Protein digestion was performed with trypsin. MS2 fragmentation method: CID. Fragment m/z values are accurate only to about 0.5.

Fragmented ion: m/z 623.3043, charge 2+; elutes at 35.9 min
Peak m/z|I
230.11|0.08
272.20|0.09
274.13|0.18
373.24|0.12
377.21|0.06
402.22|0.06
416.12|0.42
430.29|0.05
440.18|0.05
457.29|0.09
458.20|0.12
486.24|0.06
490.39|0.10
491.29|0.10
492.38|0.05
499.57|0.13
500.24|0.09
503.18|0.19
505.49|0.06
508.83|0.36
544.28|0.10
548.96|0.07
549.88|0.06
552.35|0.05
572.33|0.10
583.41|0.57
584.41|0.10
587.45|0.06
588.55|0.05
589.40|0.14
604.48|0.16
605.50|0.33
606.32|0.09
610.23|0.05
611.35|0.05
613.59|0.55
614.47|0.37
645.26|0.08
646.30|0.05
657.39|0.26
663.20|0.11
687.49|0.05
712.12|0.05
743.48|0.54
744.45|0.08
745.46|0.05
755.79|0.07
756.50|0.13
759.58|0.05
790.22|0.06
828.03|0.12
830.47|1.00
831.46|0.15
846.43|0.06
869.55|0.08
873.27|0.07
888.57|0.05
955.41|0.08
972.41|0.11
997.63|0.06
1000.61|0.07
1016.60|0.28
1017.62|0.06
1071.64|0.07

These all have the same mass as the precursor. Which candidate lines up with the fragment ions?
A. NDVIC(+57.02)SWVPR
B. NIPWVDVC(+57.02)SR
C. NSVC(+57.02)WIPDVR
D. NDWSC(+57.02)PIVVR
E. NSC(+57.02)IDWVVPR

D: NDWSC(+57.02)PIVVR. Matching b and y ions: 6 for A, 2 for B, 4 for C, 15 for D and 2 for E.

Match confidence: 0.99
Explained peaks: 230.11 b2, 274.13 y2, 373.24 y3, 416.12 b3, 503.18 b4, 508.83 y8^2, 583.41 y5, 584.41 y5 iso1, 645.26 b5-18, 663.20 b5, 743.48 y6, 744.45 y6 iso1, 830.47 y7, 831.46 y7 iso1, 873.27 b7, 955.41 b8-17, 972.41 b8, 1016.60 y8, 1017.62 y8 iso1